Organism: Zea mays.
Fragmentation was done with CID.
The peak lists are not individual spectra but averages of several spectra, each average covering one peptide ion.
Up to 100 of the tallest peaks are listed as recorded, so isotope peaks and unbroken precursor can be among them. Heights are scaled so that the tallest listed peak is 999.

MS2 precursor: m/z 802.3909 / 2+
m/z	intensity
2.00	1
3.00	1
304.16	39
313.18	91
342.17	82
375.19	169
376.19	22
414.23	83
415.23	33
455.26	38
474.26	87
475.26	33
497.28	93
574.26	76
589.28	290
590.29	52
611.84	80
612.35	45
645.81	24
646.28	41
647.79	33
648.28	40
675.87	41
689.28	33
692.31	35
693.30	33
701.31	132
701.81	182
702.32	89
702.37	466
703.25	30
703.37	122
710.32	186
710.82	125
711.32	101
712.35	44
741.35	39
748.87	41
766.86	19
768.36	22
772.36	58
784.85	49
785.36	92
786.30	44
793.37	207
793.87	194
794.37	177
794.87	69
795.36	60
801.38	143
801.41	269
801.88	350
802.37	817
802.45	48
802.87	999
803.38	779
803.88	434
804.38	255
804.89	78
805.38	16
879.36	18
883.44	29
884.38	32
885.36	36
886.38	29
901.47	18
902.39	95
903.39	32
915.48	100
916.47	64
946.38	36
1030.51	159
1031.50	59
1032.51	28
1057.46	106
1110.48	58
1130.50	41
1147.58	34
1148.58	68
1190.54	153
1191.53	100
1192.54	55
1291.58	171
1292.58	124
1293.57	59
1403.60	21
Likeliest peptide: ALQTC(cam)DNVLDVAER - 99%
Cleavages seen: 11 of 13
Stretches of unproven order: N7-V8, E13-R14
Fragment annotation: 304.16 y2; 313.18 b3; 375.19 y3; 376.19 y3 iso1; 414.23 b4; 415.23 b4 iso1; 474.26 y4; 475.26 y4 iso1; 574.26 b5; 589.28 y5; 590.29 y5 iso1; 646.28 y11++; 689.28 b6; 701.31 y12-H2O++; 701.81 y12-NH3++; 702.32 y12-NH3++ iso1; 702.37 y6; 703.37 y6 iso1; 710.32 y12++; 710.82 y12++ iso1; 711.32 y12++ iso2; 766.86 y13++; 786.30 b7-NH3; 793.37 parent-H2O++; 793.87 parent-H2O++ iso1; 794.37 parent-H2O++ iso2; 794.87 parent-H2O++ iso3; 802.37 parent++; 802.87 parent++ iso1; 803.38 parent++ iso2; 803.88 parent++ iso3; 884.38 b8-H2O; 885.36 b8-NH3; 886.38 b8-NH3 iso1; 902.39 b8; 903.39 b8 iso1; 915.48 y8; 916.47 y8 iso1; 1030.51 y9; 1031.50 y9 iso1; 1032.51 y9 iso2; 1130.50 b10; 1190.54 y10; 1191.53 y10 iso1; 1192.54 y10 iso2; 1291.58 y11; 1292.58 y11 iso1; 1293.57 y11 iso2